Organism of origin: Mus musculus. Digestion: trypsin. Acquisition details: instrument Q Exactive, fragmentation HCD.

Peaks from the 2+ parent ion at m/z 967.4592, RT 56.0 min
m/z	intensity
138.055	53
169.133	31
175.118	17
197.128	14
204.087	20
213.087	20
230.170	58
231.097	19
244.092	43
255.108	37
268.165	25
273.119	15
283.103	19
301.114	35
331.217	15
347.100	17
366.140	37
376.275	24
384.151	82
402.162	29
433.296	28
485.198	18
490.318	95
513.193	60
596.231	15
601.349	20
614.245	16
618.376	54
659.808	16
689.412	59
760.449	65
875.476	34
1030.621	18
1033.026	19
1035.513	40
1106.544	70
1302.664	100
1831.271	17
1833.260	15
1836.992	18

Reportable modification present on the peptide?
The answer is yes: acetylation on the N-terminus, carbamidomethylation on C11 and a TMT 6/10/11-plex tag on K18.

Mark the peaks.
169.133 int(PV-CO); 197.128 int(PV); 213.087 int(TE-H2O); 230.170 whole tag; 231.097 int(TE); 244.092 b3; 268.165 int(PVA); 273.119 a4; 283.103 b4-H2O; 301.114 b4; 347.100 int(AC(cam)D); 376.275 y1; 384.151 b5-H2O; 402.162 b5; 433.296 y2; 490.318 y3; 513.193 b6-H2O; 601.349 y4-NH3; 614.245 b7-H2O; 618.376 y4; 689.412 y5; 760.449 y6; 875.476 y7; 1035.513 y8; 1106.544 y9; 1302.664 y11

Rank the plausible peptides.
1. (ac)-SGGGTETPVAC(cam)DAAQGGK(tmt) [99%]

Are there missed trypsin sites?
No missed sites.

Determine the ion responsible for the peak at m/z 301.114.
At m/z 301.114 the ion is b4, which denotes the first 4 residues (SGGG), charge 1+.

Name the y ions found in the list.
y1, y2, y3, y4, y5, y6, y7, y8, y9 and y11.